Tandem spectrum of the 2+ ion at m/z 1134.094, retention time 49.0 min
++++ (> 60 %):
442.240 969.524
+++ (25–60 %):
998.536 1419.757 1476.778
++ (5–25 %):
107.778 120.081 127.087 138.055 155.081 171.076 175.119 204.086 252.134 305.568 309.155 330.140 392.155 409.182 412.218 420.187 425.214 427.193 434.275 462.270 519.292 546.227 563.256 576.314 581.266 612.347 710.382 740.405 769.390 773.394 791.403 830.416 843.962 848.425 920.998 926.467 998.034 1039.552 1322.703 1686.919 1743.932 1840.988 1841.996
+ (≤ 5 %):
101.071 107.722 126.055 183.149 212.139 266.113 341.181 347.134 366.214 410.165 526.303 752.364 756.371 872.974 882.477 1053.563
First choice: GSQGPPGPIGPP[Oxidation]GLIGEQGIP[Oxidation]GPR, 0.65
Observed mass: 2266.173 Da
Explained peaks: 175.119 = y1 | 442.240 = y4 | 612.347 = y6 | 740.405 = y7 | 926.467 = y9 | 1039.552 = y10 | 1322.703 = y13 | 1419.757 = y14 | 710.382 = y14(2+) | 1476.778 = y15 | 1686.919 = y17 | 843.962 = y17(2+) | 1743.932 = y18 | 1840.988 = y19 | 920.998 = y19(2+) | 969.524 = y20(2+) | 998.034 = y21(2+) | 330.140 = b4 | 427.193 = b5 | 581.266 = b7 | 791.403 = b9 | 848.425 = b10 | 425.214 = y4-NH3 | 409.182 = b5-H2O | 410.165 = b5-NH3 | 563.256 = b7-H2O | 773.394 = b9-H2O | 830.416 = b10-H2O | 127.087 = int GP-CO | 155.081 = int GP | 171.076 = int P[Oxidation]G | 252.134 = int GPP | 309.155 = int GPPG | 341.181 = int GIP[Oxidation]G | 412.218 = int QGIP[Oxidation] | 462.270 = int PPGPI | 519.292 = int PPGPIG | 101.071 = imm(Q) | 998.536 = y21(2+) iso1 | 1841.996 = y19 iso1

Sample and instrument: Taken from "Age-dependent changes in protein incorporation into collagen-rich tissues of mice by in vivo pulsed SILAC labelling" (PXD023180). The sample comes from Mus musculus. Recorded for this sample: treatment: pulsed SILAC heavy lysine diet. Protease for the digest: trypsin. Precursor fragmentation: HCD.